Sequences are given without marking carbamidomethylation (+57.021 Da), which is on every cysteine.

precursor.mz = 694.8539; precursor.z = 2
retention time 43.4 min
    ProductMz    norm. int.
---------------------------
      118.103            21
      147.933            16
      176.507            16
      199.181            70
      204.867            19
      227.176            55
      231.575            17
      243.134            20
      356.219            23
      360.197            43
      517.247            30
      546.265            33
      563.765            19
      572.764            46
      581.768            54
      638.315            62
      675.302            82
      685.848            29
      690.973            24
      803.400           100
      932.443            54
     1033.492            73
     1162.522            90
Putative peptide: LLETEKEADANR (0.99)
Share of listed intensity explained: 87%; Backbone bonds with an ion: 8 of 11; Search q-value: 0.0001; From protein: Protein SCO2, mitochondrial (SCO2, P38072); Measured neutral mass: 1387.693 Da
Peak labels: 199.181: a2 | 227.176: b2 | 243.134: LE internal | 356.219: b3 | 360.197: y3 | 517.247: y9^2 | 546.265: y5 | 572.764: y10-18^2 | 581.768: y10^2 | 638.315: y11^2 | 675.302: y6 | 685.848: prec-18^2 | 803.400: y7 | 932.443: y8 | 1033.492: y9 | 1162.522: y10

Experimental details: The sample was sourced from Saccharomyces cerevisiae. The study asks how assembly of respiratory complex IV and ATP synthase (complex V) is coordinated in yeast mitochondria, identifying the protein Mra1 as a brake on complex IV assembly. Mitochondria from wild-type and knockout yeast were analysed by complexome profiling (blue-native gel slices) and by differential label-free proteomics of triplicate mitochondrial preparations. Proteins were cut into peptides with trypsin. The measurements were made on Orbitrap Exploris 480.